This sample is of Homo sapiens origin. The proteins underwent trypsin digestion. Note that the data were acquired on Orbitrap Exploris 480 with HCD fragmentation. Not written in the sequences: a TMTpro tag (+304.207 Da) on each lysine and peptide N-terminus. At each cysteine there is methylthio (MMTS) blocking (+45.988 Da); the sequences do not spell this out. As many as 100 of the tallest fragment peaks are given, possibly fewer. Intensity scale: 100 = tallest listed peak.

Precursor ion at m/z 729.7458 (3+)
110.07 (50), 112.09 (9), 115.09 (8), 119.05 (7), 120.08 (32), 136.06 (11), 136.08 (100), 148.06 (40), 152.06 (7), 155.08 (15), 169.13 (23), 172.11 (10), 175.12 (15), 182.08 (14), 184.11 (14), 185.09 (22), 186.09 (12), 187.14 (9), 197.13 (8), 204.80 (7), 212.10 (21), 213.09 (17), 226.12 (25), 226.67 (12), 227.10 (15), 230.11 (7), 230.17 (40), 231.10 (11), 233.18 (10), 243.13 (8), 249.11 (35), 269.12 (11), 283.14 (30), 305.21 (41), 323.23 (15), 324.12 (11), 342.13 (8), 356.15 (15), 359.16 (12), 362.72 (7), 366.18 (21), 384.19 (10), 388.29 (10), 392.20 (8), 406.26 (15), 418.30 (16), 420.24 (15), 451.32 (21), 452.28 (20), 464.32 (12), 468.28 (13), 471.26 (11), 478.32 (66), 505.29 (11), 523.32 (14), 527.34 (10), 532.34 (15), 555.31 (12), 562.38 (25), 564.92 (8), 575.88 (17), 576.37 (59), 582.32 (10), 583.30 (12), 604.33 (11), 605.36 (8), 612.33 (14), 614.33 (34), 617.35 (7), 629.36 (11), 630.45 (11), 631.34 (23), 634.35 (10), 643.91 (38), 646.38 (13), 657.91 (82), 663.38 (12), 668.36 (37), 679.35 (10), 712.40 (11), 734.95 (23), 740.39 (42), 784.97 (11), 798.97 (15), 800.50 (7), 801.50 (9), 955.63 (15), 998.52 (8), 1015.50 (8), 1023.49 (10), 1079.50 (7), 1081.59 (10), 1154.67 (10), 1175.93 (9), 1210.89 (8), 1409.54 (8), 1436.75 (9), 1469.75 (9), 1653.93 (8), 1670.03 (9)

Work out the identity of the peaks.
148.06 is y(1), 249.11 is y(2), 452.28 is b(1), 523.32 is b(2), 955.63 is b(3), 478.32 is b(3)++, 576.37 is b(5)++, 657.91 is b(6)++, 734.95 is b(8)++, 798.97 is b(9)++, 231.10 is y(2)-H2O, 359.16 is y(3)-H2O, 283.14 is internal PGQ, 384.19 is internal PGQT, 471.26 is internal QTLQ, 120.08 is Imm-F, 136.08 is Imm-Y, 305.21 is whole tag

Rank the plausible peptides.
FAKPVYPGQTLQTE (99%)

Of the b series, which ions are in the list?
b1, b2, b3, b5, b6, b8 and b9.